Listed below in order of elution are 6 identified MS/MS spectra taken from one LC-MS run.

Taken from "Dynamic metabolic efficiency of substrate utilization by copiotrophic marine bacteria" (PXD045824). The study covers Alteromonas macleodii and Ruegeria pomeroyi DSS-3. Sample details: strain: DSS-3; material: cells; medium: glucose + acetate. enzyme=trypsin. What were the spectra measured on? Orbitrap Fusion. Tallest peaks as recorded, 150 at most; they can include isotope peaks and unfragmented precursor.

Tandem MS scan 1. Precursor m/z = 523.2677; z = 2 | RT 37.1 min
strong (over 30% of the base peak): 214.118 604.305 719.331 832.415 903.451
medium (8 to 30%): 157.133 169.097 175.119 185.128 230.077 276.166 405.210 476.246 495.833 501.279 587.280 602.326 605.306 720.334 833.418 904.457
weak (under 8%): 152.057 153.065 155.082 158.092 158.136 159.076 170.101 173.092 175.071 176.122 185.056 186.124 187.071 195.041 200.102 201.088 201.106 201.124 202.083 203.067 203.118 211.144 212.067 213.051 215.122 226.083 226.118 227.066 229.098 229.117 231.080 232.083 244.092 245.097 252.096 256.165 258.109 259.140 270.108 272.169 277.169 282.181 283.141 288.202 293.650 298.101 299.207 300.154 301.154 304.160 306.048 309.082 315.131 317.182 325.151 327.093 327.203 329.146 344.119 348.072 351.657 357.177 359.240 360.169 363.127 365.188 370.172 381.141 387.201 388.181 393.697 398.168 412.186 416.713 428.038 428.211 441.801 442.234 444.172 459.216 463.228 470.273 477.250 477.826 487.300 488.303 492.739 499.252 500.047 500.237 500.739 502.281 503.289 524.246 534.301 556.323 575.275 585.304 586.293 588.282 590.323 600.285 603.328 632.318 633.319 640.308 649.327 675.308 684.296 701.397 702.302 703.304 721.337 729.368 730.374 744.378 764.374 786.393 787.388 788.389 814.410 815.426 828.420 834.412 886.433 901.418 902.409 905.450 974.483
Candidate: AAALDQAETR (prob. 0.99)
Matched peaks:
internal AL-28 157.133
y1-17 158.092
internal AL-28 M+1 158.136
internal AE-28 173.092
y1 175.119
y1 M+1 176.122
internal AL 185.128
a3 186.124
internal QA 200.102
internal AE 201.088
internal LD-28 201.124
b3 214.118
b3 M+1 215.122
internal LD 229.117
internal DQ 244.092
internal DQ M+1 245.097
internal AAL 256.165
y2-17 259.140
y2 276.166
y2 M+1 277.169
y5-18^2+ 293.650
a4 299.207
internal ALD 300.154
internal DQA 315.131
b4 327.203
internal QAE 329.146
y6-17^2+ 351.657
internal LDQ 357.177
y6^2+ 360.169
y3-18 387.201
y3-17 388.181
y3 405.210
y7^2+ 416.713
internal ALDQ 428.211
b5 442.234
internal DQAE 444.172
y4-17 459.216
y4 476.246
y4 M+1 477.250
y5-18 586.293
y5-17 587.280
y5-17 M+1 588.282
y5 604.305
y5 M+1 605.306
y6-17 702.302
y6-17 M+1 703.304
y6 719.331
y6 M+1 720.334
y6 M+2 721.337
y7-18 814.410
y7 832.415
y7 M+1 833.418
y8-17 886.433
y8 903.451
y8 M+1 904.457
y9 974.483

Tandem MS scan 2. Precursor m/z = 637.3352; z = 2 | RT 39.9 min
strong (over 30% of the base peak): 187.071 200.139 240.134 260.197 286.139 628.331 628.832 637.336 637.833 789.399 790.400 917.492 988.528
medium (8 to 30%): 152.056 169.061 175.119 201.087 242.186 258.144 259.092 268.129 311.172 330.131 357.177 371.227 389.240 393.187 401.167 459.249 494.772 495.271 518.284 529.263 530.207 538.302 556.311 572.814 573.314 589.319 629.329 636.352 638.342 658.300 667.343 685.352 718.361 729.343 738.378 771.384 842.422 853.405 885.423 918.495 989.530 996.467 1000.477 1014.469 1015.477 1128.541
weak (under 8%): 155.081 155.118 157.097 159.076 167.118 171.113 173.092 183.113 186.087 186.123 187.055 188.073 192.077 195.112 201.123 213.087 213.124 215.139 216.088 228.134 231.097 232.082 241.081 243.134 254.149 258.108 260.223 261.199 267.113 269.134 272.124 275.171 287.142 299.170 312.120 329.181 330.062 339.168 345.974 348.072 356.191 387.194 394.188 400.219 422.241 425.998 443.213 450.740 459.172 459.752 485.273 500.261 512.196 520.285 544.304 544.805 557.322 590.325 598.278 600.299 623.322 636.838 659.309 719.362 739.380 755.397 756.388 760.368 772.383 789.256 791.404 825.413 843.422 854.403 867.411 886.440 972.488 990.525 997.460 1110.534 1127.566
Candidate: EGVAKAEAEEIK (prob. 0.99)
Matched peaks:
internal GV 157.097
a2 159.076
b2-18 169.061
internal VA 171.113
internal AE-28 173.092
b2 187.071
b2 M+1 188.073
internal AK 200.139
internal AE 201.087
internal EI-28 215.139
internal GVA 228.134
internal EE-28 231.097
internal EE-18 241.081
y2-18 242.186
internal EI 243.134
a3 258.144
internal EE 259.092
y2 260.197
y2 M+1 261.199
b3-18 268.129
b3-18 M+1 269.134
internal AEA 272.124
b3 286.139
b3 M+1 287.142
internal EAE-18 312.120
a4 329.181
internal EAE 330.131
b4-18 339.168
b4 357.177
y3-18 371.227
y3 389.240
internal AKAE 400.219
internal AEAE 401.167
internal AEEI 443.213
y8-17^2+ 450.740
internal EAEE 459.172
y8^2+ 459.249
y8^2+ M+1 459.752
b5 485.273
y9^2+ 494.772
y9^2+ M+1 495.271
y4 518.284
b6-18 538.302
y10^2+ 544.304
y10^2+ M+1 544.805
b6 556.311
y11^2+ 572.814
y11^2+ M+1 573.314
y5 589.319
y5 M+1 590.325
precursor-18^2+ 628.331
precursor-18^2+ M+1 628.832
precursor-18^2+ M+2 629.329
precursor^2+ 637.336
precursor^2+ M+1 637.833
b7-18 667.343
b7 685.352
y6 718.361
y6 M+1 719.362
b8-18 738.378
b8-18 M+1 739.380
b8 756.388
y7-18 771.384
y7-18 M+1 772.383
y7 789.399
y7 M+1 790.400
y7 M+2 791.404
b9-18 867.411
b9 885.423
y8 917.492
y8 M+1 918.495
y9 988.528
y9 M+1 989.530
y9 M+2 990.525
b10-18 996.467
b10 1014.469
b10 M+1 1015.477
b11-17 1110.534
b11 1127.566

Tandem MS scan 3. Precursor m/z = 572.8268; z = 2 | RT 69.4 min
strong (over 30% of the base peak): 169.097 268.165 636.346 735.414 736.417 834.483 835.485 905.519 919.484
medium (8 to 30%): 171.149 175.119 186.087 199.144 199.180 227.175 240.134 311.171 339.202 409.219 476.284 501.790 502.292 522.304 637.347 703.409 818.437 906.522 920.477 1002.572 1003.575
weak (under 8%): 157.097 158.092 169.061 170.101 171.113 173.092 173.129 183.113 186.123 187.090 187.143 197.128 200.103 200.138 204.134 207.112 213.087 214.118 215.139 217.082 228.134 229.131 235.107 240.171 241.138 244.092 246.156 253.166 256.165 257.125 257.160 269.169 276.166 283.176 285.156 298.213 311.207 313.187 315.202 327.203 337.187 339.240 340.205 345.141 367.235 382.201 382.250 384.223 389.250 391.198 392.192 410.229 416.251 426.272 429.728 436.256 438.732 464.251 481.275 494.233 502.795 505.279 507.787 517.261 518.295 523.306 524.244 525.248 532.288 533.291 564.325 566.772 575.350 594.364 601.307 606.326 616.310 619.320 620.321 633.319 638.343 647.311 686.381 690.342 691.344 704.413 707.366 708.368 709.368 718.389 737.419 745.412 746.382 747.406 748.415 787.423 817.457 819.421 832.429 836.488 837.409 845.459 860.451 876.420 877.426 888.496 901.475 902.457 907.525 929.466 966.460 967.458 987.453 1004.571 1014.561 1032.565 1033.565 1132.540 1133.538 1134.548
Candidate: AAPAVVNIYAR (prob. 0.99)
Matched peaks:
y1-17 158.092
internal AP 169.097
internal AP M+1 170.101
internal AV 171.113
internal VV-28 171.149
y1 175.119
internal VN-28 186.123
internal VV 199.144
internal NI-28 200.138
internal YA-28 207.112
internal VN 214.118
internal NI 228.134
y2-17 229.131
internal YA 235.107
b3 240.134
b3 M+1 241.138
y2 246.156
internal PAV 268.165
internal PAV M+1 269.169
a4 283.176
b4 311.171
internal VVN 313.187
internal VNI 327.203
internal APAV 339.202
internal APAV M+1 340.205
internal PAVV 367.235
internal AVVN 384.223
internal NIY 391.198
y3-17 392.192
y3 409.219
internal VVNI 426.272
internal PAVVN 481.275
y9^2+ 501.790
y9^2+ M+1 502.292
y9^2+ M+2 502.795
y4-17 505.279
y4 522.304
y4 M+1 523.306
internal PAVVNI 594.364
b7-17 606.326
y5-17 619.320
y5-17 M+1 620.321
y5 636.346
y5 M+1 637.347
y6-17 718.389
y6 735.414
y6 M+1 736.417
y6 M+2 737.419
y7-17 817.457
y7 834.483
y7 M+1 835.485
y7 M+2 836.488
y8-17 888.496
y8 905.519
y8 M+1 906.522
y8 M+2 907.525
y9 1002.572
y9 M+1 1003.575
y9 M+2 1004.571
Likely also present: ILTDQVSLTR, charge 2, m/z 573.33; its peaks: b2 227.175, y2 276.166, y3 389.250, y4 476.284, y5 575.350, y6 703.409, y7 818.437, y8 919.484, y9 1032.565

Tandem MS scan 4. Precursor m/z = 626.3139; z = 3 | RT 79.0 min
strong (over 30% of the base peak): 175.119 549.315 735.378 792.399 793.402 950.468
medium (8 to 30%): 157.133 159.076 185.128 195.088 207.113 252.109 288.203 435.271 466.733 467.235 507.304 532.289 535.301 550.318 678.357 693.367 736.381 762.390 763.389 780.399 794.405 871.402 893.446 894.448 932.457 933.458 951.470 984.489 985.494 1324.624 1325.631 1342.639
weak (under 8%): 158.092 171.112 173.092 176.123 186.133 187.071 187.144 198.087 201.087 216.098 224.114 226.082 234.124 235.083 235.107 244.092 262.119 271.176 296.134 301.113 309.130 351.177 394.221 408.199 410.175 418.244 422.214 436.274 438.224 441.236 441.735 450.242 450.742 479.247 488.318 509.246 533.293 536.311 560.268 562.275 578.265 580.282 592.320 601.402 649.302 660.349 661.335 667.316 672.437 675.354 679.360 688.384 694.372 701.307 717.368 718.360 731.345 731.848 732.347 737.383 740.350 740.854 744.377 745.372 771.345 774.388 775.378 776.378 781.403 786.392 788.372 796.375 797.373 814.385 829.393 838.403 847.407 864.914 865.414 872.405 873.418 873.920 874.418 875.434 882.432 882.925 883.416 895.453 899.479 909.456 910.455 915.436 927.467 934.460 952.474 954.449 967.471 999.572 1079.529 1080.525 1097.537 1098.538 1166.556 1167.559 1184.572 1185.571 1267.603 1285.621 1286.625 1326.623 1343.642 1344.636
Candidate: IAVNHGTSFGTGGENFLR (prob. 0.99)
Matched peaks:
a2 157.133
y1-17 158.092
internal GT 159.076
internal AV 171.112
y1 175.119
y1 M+1 176.123
b2 185.128
b2 M+1 186.133
internal GE 187.071
internal HG 195.088
internal GTG-18 198.087
internal SF-28 207.113
internal GTG 216.098
internal NH-28 224.114
internal EN-18 226.082
internal NF-28 234.124
internal SF 235.107
internal EN 244.092
internal NH 252.109
internal NF 262.119
y2-17 271.176
y2 288.203
internal HGT 296.134
internal GEN 301.113
internal NHG 309.130
internal VNH 351.177
internal VNHG 408.199
internal NHGT 410.175
y3-17 418.244
internal AVNH 422.214
y3 435.271
y3 M+1 436.274
y8-18^2+ 438.224
y9-18^2+ 466.733
y9-18^2+ M+1 467.235
a5 507.304
y4-17 532.289
y4-17 M+1 533.293
b5 535.301
y4 549.315
y4 M+1 550.318
b6 592.320
y5-18 660.349
y5-17 661.335
b7-18 675.354
y5 678.357
y5 M+1 679.360
b7 693.367
b7 M+1 694.372
y6-18 717.368
y14-18^2+ 731.345
y14-18^2+ M+1 731.848
y14-18^2+ M+2 732.347
y6 735.378
y6 M+1 736.381
y6 M+2 737.383
y14^2+ 740.350
y14^2+ M+1 740.854
b8-18 762.390
b8-18 M+1 763.389
y7-18 774.388
y7-17 775.378
y7-17 M+1 776.378
b8 780.399
b8 M+1 781.403
y15-18^2+ 788.372
y7 792.399
y7 M+1 793.402
y7 M+2 794.405
y17-18^2+ 873.418
y17-18^2+ M+1 873.920
y17-18^2+ M+2 874.418
y8-18 875.434
y17^2+ 882.432
y8 893.446
y8 M+1 894.448
y8 M+2 895.453
a9 899.479
b9-18 909.456
b9-18 M+1 910.455
b9 927.467
y9-18 932.457
y9-18 M+1 933.458
y9-18 M+2 934.460
y9 950.468
y9 M+1 951.470
y9 M+2 952.474
b10-17 967.471
b10 984.489
b10 M+1 985.494
y10-18 1079.529
y10-18 M+1 1080.525
y10 1097.537
y10 M+1 1098.538
y11-18 1166.556
y11-18 M+1 1167.559
y11 1184.572
y11 M+1 1185.571
y12-18 1267.603
y12 1285.621
y12 M+1 1286.625
y13-18 1324.624
y13-18 M+1 1325.631
y13 1342.639
y13 M+1 1343.642
y13 M+2 1344.636

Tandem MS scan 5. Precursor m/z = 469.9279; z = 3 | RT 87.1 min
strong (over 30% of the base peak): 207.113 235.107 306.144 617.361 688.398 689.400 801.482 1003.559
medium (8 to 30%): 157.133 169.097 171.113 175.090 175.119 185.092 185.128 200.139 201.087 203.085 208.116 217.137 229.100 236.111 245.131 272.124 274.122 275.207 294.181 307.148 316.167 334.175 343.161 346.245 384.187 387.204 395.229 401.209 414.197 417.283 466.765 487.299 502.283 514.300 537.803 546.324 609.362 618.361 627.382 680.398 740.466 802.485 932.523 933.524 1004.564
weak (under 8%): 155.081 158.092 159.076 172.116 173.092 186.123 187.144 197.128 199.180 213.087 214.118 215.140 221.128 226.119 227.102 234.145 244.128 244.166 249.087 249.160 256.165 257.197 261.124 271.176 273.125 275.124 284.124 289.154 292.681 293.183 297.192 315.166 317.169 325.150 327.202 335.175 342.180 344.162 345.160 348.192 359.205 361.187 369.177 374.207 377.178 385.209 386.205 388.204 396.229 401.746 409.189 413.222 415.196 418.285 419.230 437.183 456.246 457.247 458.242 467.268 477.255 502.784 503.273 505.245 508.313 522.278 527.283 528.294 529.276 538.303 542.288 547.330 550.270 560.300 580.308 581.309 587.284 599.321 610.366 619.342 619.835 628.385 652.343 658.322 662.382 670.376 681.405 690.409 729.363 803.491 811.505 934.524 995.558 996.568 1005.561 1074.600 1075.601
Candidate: GLYAAMLAAEAAKK (prob. 0.99)
Matched peaks:
b2 171.113
b2 M+1 172.116
internal LAA 256.165
y2-18 257.197
internal AAK 271.176
internal AAE 272.124
internal AAE M+1 273.125
internal AAM 274.122
internal AAM M+1 275.124
y2 275.207
internal YAA 306.144
internal YAA M+1 307.148
b3-18 316.167
b3-18 M+1 317.169
b3 334.175
internal AAEA 343.161
internal AAEA M+1 344.162
y3 346.245
internal LYA 348.192
internal LAAE 385.209
b4-18 387.204
b4-18 M+1 388.204
y12^3+ 413.222
y4 417.283
y4 M+1 418.285
internal LYAA 419.230
internal YAAM 437.183
b5-18 458.242
y9^2+ 466.765
y9^2+ M+1 467.268
y10^2+ 502.283
y10^2+ M+1 502.784
y11^2+ 537.803
y11^2+ M+1 538.303
y5 546.324
y5 M+1 547.330
y6 617.361
y6 M+1 618.361
y7 688.398
y7 M+1 689.400
y7 M+2 690.409
y8 801.482
y8 M+1 802.485
y8 M+2 803.491
y9 932.523
y9 M+1 933.524
y9 M+2 934.524
y10 1003.559
y10 M+1 1004.564
y10 M+2 1005.561
y11 1074.600
y11 M+1 1075.601

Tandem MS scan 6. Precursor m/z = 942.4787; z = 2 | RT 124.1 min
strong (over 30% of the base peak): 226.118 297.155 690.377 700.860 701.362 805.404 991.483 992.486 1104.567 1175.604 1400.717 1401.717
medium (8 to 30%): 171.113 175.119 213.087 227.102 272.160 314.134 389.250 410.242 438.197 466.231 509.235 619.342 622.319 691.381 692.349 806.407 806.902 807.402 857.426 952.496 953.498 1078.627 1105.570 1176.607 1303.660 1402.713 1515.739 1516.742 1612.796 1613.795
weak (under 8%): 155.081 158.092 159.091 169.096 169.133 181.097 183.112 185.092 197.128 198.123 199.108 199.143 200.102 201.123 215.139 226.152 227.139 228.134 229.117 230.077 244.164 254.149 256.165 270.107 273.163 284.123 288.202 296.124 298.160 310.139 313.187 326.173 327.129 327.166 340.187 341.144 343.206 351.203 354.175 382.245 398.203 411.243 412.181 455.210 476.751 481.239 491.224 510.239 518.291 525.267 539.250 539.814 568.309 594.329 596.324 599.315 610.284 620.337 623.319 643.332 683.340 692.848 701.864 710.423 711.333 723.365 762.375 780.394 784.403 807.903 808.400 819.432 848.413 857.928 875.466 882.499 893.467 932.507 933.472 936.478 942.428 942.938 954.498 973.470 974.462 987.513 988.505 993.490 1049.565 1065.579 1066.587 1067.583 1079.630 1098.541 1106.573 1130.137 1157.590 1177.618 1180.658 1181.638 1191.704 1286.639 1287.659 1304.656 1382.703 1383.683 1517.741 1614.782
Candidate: GLTPDPQAIWDATETLR (prob. 0.99)
Matched peaks:
y1-17 158.092
imm. W 159.091
b2 171.113
y1 175.119
internal TP-18 181.097
internal PD-28 185.092
internal LT-18 197.128
internal PQ-28 198.123
internal TP 199.108
internal QA 200.102
internal PD 213.087
internal LT 215.139
internal PQ 226.118
a3 244.164
b3-18 254.149
b3 272.160
b3 M+1 273.163
y2 288.202
internal TPD-18 296.124
internal PQA 297.155
internal PQA M+1 298.160
internal PDP 310.139
internal QAI 313.187
internal TPD 314.134
internal DPQ 341.144
b4-18 351.203
y3 389.250
internal PQAI 410.242
internal PQAI M+1 411.243
internal DPQA 412.181
internal PDPQ 438.197
b5-18 466.231
internal PDPQA 509.235
internal PDPQA M+1 510.239
y4 518.291
y5 619.342
internal PDPQAI 622.319
internal PDPQAI M+1 623.319
y11-18^2+ 643.332
y6 690.377
y6 M+1 691.381
y12-17^2+ 692.349
y12-17^2+ M+1 692.848
y12^2+ 700.860
y12^2+ M+1 701.362
y12^2+ M+2 701.864
b8-18 762.375
b8 780.394
y7 805.404
y7 M+1 806.407
y14^2+ 806.902
y14^2+ M+1 807.402
y14^2+ M+2 807.903
y14^2+ M+3 808.400
y15-18^2+ 848.413
y15^2+ 857.426
y15^2+ M+1 857.928
b9-18 875.466
b9 893.467
precursor-18^2+ 933.472
y8-18 973.470
y8-17 974.462
y8 991.483
y8 M+1 992.486
y8 M+2 993.490
y9 1104.567
y9 M+1 1105.570
y9 M+2 1106.573
y10-18 1157.590
y10 1175.604
y10 M+1 1176.607
y10 M+2 1177.618
y11-17 1286.639
y11 1303.660
y11 M+1 1304.656
y12-18 1382.703
y12-17 1383.683
y12 1400.717
y12 M+1 1401.717
y12 M+2 1402.713
y13 1515.739
y13 M+1 1516.742
y13 M+2 1517.741
y14 1612.796
y14 M+1 1613.795